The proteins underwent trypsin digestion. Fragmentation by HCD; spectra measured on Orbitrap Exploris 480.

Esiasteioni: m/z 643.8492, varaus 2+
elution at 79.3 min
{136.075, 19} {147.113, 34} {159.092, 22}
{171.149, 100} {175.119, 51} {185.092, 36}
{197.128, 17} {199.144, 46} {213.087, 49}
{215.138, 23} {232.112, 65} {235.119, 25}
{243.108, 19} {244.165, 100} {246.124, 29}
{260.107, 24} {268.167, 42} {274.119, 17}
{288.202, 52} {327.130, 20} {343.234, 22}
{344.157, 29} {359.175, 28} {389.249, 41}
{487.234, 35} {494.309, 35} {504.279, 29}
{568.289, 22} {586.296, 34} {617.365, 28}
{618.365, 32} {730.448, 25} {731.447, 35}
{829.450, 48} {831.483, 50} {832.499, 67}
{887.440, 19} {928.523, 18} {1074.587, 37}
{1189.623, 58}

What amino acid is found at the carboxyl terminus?
Lysine, i.e. K.

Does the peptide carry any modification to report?
Yes, list carbamidomethylation on C3.

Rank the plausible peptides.
VVC[Carbamidomethyl]VGGSWVVPK (0.99)

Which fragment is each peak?
147.113,y1
159.092,imm(W)
171.149,a2
199.144,b2
244.165,y2
343.234,y3
359.175,b3
829.450,y8
928.523,y9

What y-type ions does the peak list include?
y1, y2, y3, y8 and y9.

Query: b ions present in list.
b2 and b3.

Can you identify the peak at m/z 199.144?
It is b2 at m/z 199.144: the first 2 residues (VV), charge 1+.

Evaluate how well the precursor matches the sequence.
m/z calculated: 643.8499. Resulting error: -1.1 ppm.